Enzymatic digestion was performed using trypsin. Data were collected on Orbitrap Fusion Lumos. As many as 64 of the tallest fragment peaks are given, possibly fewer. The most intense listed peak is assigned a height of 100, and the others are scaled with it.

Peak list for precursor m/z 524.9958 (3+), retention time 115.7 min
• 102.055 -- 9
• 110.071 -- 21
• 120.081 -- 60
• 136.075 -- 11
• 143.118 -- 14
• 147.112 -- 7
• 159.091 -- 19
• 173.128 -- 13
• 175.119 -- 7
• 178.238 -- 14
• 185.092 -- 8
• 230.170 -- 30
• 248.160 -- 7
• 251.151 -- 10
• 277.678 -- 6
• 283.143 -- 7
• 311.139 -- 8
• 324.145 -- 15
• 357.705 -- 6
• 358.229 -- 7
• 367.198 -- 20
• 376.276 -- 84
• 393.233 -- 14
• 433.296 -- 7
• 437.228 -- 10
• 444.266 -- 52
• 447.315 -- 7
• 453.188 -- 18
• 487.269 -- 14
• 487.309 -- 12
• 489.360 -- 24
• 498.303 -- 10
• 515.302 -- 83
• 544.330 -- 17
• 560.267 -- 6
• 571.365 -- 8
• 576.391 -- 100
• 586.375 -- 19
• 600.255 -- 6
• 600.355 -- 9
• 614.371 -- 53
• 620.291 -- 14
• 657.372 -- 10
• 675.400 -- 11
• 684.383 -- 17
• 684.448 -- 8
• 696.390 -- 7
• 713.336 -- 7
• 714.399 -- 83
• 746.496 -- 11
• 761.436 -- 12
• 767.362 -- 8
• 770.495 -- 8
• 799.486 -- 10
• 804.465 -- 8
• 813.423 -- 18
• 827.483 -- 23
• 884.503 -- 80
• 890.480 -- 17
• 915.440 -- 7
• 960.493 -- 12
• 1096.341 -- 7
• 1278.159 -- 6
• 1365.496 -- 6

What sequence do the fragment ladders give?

For precursor m/z 524.9958 and charge 3+: neutral mass 1571.966 Da.

y series read C-terminus first; origin at water plus a proton (19.018):
y1 376.276: +357.258 = K(+229.16)
y2 489.360: +113.084 = L/I
y3 576.391: +87.031 = S
y5 746.496: +170.105 = perhaps A + V, or G + L/I (order unknown)
Step from the last y ion to MH+: 826.48 = a gap that this step does not resolve

Reading from the N-terminal end, the b series starts at a proton (1.007):
b1 358.229: +357.222 = Q with the terminal +229.16
b2 487.269: +129.040 = E
b3 600.355: +113.086 = L/I
b4 657.372: +57.017 = G
b5 714.399: +57.027 = G
b6 827.483: +113.084 = L/I
b7 884.503: +57.020 = G

Given the precursor mass, the b ion at 884.503 and the y ion at 576.391 break bonds that are 113.09 apart: L/I

(+229.16)-QELGGLGISIK(+229.16) is the matched peptide, and its calculated mass is 1571.965 Da. The ladders do not distinguish L from I.

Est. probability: 0.99
Assigned peaks:
| m/z | ion |
|---|---|
| 376.276 | y1 |
| 489.360 | y2 |
| 576.391 | y3 |
| 746.496 | y5 |
| 358.229 | b1 |
| 487.269 | b2 |
| 600.355 | b3 |
| 657.372 | b4 |
| 714.399 | b5 |
| 827.483 | b6 |
| 884.503 | b7 |
| 696.390 | b5-H2O |
| 799.486 | a6 |
| 102.055 | immonium E |
| 230.170 | whole tag |